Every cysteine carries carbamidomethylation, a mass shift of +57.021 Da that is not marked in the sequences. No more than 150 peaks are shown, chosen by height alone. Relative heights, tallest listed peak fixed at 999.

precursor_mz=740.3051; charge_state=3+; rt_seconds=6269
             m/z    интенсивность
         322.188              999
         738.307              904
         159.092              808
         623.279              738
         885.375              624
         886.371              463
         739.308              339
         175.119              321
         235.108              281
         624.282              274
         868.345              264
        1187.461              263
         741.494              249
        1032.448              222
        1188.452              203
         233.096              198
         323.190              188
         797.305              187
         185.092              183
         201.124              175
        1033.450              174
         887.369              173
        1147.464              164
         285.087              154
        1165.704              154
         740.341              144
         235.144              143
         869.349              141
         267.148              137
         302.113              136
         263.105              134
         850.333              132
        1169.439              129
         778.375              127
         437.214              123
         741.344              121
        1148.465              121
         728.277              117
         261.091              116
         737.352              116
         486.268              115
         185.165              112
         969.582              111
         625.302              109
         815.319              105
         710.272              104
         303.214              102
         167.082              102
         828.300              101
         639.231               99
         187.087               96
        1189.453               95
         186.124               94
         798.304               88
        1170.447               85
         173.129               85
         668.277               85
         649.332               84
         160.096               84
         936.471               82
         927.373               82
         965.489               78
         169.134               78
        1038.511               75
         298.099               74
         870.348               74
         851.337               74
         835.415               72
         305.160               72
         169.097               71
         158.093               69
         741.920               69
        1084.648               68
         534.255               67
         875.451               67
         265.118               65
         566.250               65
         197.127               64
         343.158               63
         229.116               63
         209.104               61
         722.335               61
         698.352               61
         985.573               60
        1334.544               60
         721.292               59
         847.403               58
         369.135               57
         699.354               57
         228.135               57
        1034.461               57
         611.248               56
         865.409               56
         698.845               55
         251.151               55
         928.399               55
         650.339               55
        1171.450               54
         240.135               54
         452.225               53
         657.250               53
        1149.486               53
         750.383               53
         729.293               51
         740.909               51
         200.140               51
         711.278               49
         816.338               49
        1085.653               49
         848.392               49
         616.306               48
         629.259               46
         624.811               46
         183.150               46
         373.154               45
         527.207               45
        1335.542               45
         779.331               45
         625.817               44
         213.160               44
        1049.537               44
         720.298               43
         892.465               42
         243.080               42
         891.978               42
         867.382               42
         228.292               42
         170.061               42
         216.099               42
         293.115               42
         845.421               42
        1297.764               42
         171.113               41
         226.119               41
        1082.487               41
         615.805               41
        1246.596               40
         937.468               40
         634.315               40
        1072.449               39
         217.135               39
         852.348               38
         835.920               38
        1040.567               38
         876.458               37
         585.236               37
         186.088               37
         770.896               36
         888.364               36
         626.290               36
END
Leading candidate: EMVCHASAWDFFDGEDFR - very strong, 99%
PTMs: only the fixed ones
Chemical formula: C98H131N25O31S2
Error: +2.3 ppm
Intensity explained: 55%
Species: Bombyx mori
Precursor neutral mass: 2217.893 Da
Order not fixed by the main ion series: E1-M2, V3-H5, A6-S7, A8-W9, G14-E15
Peak identities: 175.119 = y1; 322.188 = y2; 437.214 = y3; 623.279 = y5; 738.307 = y6; 885.375 = y7; 1032.448 = y8; 1147.464 = y9; 261.091 = b2; 657.250 = b5; 815.319 = b7; 1187.461 = b10; 158.093 = y1-NH3; 305.160 = y2-NH3; 720.298 = y6-H2O; 243.080 = b2-H2O; 710.272 = b6-H2O; 797.305 = b7-H2O; 868.345 = b8-H2O; 585.236 = b10-H2O(2+); 233.096 = a2; 629.259 = a5; 209.104 = HA internal; 235.108 = DF-CO internal; 263.105 = DF internal; 298.099 = CH internal; 302.113 = WD internal; 369.135 = CHA internal; 373.154 = AWD internal; 159.092 = immonium W; 160.096 = immonium W isotope; 323.190 = y2 isotope; 624.282 = y5 isotope; 711.278 = b6-H2O isotope; 739.308 = y6 isotope; 798.304 = b7-H2O isotope; 869.349 = b8-H2O isotope; 870.348 = b8-H2O 2nd isotope; 886.371 = y7 isotope; 887.369 = y7 2nd isotope; 1033.450 = y8 isotope; 1034.461 = y8 2nd isotope; 1148.465 = y9 isotope

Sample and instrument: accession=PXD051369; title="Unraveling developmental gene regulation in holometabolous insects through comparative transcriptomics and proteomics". Origin (species): Bombyx mori. Sample details: material: whole animal; time: egg, freshly laid (white); stage: egg. Cleavage enzyme: trypsin. Instrument = Orbitrap Exploris 480; fragmentation = HCD.